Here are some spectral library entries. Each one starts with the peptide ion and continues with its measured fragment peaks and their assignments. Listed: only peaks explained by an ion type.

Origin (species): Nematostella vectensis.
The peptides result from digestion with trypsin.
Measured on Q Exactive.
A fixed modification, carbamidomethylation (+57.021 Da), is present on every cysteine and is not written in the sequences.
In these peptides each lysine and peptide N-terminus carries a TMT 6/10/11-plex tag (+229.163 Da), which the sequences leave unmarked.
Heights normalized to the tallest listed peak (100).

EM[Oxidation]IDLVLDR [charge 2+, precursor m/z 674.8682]
112.087   9 Imm-R-17
158.092   9 y1-17
175.118   100 y1
230.169   61 whole tag
273.118   13 y2-17
290.145   4 y2
331.216   20 a1
359.211   20 b1
386.201   11 y3-17
403.229   5 y3
442.248   7 b2-64
506.246   4 b2
555.331   5 b3-64
615.379   50 y5
665.861   4 precursor-18^2
670.357   51 b4-64
730.403   7 y6
734.356   11 b4
783.440   28 b5-64
843.489   5 y7
847.438   10 b5
882.508   23 b6-64
926.525   16 y8-64
946.505   6 b6
995.591   7 b7-64
1110.619   21 b8-64
Est. probability: 99%

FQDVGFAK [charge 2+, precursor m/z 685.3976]
101.071   2 Imm-Q
120.081   6 Imm-F
230.169   100 whole tag
244.092   3 int. QD
349.242   14 a1
376.274   30 y1
377.237   26 b1
447.311   18 y2
477.300   4 a2
505.295   14 b2
594.379   8 y3
620.322   65 b3
651.400   34 y4
691.396   3 a4
719.389   13 b4
750.467   31 y5
776.411   14 b5
865.495   13 y6
895.482   7 a6
923.479   16 b6
966.519   2 a7
975.538   2 y7-18
993.554   12 y7
994.515   12 b7
Est. probability: 99%

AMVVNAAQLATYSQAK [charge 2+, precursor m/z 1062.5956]
136.075   6 Imm-Y
230.169   100 whole tag
273.211   21 a1
301.205   54 b1
376.274   52 y1
404.252   16 a2
432.246   86 b2
447.311   38 y2
503.319   25 a3
531.314   82 b3
558.343   5 y3-17
575.368   17 y3
602.389   5 a4
630.381   56 b4
662.400   43 y4
716.432   5 a5
744.424   44 b5
787.469   6 a6
815.459   38 b6
825.462   24 y5
886.497   23 b7
926.510   26 y6
997.548   30 y7
1014.554   26 b8
1110.629   19 y8
1127.638   16 b9
1198.679   12 b10
1238.690   13 y9
1299.729   7 b11
1309.729   14 y10
1380.762   6 y11
1445.765   5 b12-17
1494.803   9 y12
1593.869   8 y13
Est. probability: 99%